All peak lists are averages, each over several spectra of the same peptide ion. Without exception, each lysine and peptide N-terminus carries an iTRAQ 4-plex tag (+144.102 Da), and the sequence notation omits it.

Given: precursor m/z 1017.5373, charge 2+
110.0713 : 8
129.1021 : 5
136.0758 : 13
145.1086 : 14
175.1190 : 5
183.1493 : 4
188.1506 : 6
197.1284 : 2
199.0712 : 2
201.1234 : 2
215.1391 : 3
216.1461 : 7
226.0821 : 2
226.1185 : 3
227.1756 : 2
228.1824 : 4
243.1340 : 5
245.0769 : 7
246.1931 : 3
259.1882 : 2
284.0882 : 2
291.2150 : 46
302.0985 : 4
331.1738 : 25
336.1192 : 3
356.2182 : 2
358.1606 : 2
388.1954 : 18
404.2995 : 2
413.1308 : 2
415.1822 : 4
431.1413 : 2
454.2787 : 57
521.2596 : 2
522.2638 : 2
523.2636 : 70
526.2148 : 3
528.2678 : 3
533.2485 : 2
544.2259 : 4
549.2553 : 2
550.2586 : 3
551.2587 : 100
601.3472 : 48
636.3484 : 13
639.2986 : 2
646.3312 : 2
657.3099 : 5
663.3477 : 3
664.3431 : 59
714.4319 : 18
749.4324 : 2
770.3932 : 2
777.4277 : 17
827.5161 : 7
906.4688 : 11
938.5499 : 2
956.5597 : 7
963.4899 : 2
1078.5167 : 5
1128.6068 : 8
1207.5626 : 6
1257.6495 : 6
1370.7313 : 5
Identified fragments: y1 (291.2150) | y2 (454.2787) | y3 (601.3472) | y4 (714.4319) | y5 (827.5161) | y6 (956.5597) | y8 (1128.6068) | y9 (1257.6495) | y10 (1370.7313) | b1 (216.1461) | b2 (331.1738) | b3 (388.1954) | b4 (551.2587) | b5 (664.3431) | b6 (777.4277) | b7 (906.4688) | b8 (963.4899) | b9 (1078.5167) | b10 (1207.5626) | y6-H2O (938.5499) | b4-H2O (533.2485) | b5-H2O (646.3312) | a1 (188.1506) | a4 (523.2636) | a5 (636.3484) | a6 (749.4324) | internal IE-CO (215.1391) | internal II (227.1756) | internal IE (243.1340) | internal DE (245.0769) | internal EGD-H2O (284.0882) | internal EGD (302.0985) | internal DGY (336.1192) | internal IIE (356.2182) | internal DEL (358.1606) | internal IEGD (415.1822) | internal EGDE (431.1413) | immonium Y (136.0758) | whole tag (145.1086)
Sequence: ADGYIIEGDELLFYK
ID confidence: confident
Formula: C90[13C]6H144N18[15N]2O28 | Theoretical neutral mass: 2033.0601 Da | Bonds covered: 14 of 14

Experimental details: Taxonomy: Plasmodium falciparum. How were the ions fragmented? By HCD.